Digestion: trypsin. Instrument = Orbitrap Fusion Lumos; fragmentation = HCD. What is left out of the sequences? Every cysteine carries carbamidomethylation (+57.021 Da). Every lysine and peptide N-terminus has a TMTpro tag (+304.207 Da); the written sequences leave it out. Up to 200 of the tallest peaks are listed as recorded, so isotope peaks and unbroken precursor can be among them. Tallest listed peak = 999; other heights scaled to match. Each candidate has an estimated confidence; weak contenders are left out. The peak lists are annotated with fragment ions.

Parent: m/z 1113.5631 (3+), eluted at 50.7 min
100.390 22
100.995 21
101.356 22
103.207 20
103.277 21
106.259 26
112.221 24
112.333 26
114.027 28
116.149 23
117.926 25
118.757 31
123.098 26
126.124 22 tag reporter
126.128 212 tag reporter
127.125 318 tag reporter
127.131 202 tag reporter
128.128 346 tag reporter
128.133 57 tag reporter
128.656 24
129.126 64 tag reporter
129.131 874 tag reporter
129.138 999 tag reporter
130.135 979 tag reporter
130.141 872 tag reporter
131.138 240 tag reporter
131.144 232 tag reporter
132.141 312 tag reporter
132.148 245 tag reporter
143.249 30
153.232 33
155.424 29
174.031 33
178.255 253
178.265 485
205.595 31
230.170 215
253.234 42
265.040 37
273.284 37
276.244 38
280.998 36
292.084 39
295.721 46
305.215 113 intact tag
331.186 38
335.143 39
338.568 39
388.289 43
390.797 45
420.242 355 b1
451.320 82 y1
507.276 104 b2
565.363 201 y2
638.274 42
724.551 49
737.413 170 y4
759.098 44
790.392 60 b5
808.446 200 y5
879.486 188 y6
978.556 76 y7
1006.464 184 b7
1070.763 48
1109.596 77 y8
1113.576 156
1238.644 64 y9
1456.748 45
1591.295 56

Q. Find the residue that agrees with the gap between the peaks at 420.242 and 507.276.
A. It works out to 87.034, which fits serine (S) (residue mass 87.032).

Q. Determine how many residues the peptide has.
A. Number of residues: 24.

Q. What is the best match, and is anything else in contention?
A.
1. DSPGETDAFGNSEGKEMVAAGDNK (very high, 99%)